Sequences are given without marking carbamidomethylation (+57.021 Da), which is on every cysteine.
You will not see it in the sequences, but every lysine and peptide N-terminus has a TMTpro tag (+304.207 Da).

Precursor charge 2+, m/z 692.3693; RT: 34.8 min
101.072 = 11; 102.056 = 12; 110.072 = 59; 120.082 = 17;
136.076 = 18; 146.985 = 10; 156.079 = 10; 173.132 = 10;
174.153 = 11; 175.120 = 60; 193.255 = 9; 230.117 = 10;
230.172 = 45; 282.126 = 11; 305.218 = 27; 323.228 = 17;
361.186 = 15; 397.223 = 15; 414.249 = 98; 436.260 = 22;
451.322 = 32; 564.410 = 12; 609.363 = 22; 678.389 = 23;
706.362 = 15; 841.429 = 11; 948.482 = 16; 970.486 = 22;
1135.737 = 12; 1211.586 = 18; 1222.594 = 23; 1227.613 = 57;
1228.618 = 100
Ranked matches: {"MLEYEPAAR": "good, 95%"}
Mods: only the fixed ones | Elemental formula: C55[13C]7H99N13[15N]2O18S | Monoisotopic mass: 1382.7189 Da | Share of listed intensity explained: 40% | Protein: Dual specificity tyrosine-phosphorylation-regulated kinase 1B (Dyrk1b, Q9Z188) | Position in protein: 411-419 | Observed mass: 1382.724 Da | Order not fixed by the main ion series: L2-E3, P6-A8
Labelled peaks: 175.120 [y1+] | 414.249 [y4+] | 706.362 [y6+] | 948.482 [y8+] | 436.260 [b1+] | 678.389 [b3+] | 841.429 [b4+] | 970.486 [b5+] | 397.223 [y4-NH3+] | 102.056 [Imm-E] | 136.076 [Imm-Y] | 305.218 [whole tag]

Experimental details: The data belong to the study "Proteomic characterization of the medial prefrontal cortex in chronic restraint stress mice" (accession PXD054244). The sample was taken from Mus musculus. Conditions of this sample: material: medial prefrontal cortex. Digestion was done with trypsin. Measured on Orbitrap Fusion Lumos.